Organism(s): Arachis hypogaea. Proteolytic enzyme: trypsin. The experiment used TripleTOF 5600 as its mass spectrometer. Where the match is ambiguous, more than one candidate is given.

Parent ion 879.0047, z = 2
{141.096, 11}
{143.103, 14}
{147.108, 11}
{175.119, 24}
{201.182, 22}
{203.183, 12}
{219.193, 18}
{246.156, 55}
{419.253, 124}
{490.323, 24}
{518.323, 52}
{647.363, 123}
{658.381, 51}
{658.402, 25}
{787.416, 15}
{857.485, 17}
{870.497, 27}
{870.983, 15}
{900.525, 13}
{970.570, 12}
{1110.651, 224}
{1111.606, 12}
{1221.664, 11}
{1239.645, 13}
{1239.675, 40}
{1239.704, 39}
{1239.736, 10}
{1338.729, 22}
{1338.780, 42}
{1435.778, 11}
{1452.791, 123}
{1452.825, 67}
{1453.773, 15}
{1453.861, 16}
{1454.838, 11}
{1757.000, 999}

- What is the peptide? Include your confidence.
  [+304.2054]-NVEPLLEGLLEAR
Probability correct: 99%

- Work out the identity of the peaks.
  y1: 175.12
y2: 246.16
b1: 419.25
a2: 490.32
b2: 518.32
b3: 647.36
y6: 658.38
y7: 787.42
parent-NH3 2+: 870.50
y8: 900.53
b6: 970.57
y10: 1110.65
y11-H2O: 1221.66
y11: 1239.70
y12: 1338.78
parent: 1757.00

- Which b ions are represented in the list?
  b1, b2, b3 and b6.

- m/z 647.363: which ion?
  At m/z 647.363: b3, corresponding to the first 3 residues (NVE), charge 1+.

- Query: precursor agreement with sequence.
  -5.1 ppm, based on a calculated m/z of 879.0092.

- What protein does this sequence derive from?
  Uncharacterized protein (Ahy_B03g062802, A0A444ZVR5), residues 840 to 852.